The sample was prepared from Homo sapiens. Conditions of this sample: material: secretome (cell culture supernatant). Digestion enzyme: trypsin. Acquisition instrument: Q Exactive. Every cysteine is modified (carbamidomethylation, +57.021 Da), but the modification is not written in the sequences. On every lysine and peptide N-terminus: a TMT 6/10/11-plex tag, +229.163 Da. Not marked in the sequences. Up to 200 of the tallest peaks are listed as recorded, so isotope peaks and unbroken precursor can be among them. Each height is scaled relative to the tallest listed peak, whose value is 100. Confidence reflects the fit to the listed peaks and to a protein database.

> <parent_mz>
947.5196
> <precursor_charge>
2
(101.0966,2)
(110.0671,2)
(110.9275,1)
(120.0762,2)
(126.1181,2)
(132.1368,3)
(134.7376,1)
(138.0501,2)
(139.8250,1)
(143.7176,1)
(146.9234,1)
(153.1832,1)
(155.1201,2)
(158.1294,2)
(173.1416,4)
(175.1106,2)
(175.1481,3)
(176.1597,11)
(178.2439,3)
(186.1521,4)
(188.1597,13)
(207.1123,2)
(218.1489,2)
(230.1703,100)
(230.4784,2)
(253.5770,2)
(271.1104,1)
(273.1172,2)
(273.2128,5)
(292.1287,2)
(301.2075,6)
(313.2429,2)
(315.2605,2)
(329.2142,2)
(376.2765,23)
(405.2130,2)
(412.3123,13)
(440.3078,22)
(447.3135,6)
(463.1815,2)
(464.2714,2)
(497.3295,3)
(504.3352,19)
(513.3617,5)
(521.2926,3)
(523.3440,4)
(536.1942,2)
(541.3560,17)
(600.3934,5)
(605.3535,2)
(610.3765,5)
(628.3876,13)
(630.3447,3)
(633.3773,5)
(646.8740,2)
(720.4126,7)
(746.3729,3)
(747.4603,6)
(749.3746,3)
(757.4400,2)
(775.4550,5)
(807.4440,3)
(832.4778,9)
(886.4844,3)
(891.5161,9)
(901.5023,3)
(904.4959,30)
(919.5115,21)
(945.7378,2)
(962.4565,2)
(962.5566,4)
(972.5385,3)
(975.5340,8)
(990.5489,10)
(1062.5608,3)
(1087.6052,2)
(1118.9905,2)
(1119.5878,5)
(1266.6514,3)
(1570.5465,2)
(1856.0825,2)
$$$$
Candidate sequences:
1) PLTSFGSAPSSEGAK - near certain, 99%
PTMs: only the fixed ones; Chemical formula: C78[13C]8H138N18[15N]2O27; Calculated monoisotopic mass: 1893.0249 Da; Precursor error: -0.2 ppm; Matched intensity: 76%; Bond coverage: 13 of 14; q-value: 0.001; Organism: Homo sapiens; Measured neutral mass: 1893.025 Da
Identified fragments: y1 376.2765, y2 447.3135, y3 504.3352, y4 633.3773, y5 720.4126, y6 807.4440, y7 904.4959, y8 975.5340, y9 1062.5608, y10 1119.5878, y11 1266.6514, b2 440.3078, b3 541.3560, b4 628.3876, b5 775.4550, b6 832.4778, b7 919.5115, b8 990.5489, b9 1087.6052, y7-H2O 886.4844, b3-H2O 523.3440, b4-H2O 610.3765, b5-H2O 757.4400, b7-H2O 901.5023, b8-H2O 972.5385, a2 412.3123, a3 513.3617, a4 600.3934, a5 747.4603, a7 891.5161, a8 962.5566, int SFG 292.1287, tag ion 230.1703, reporter ion 126.1181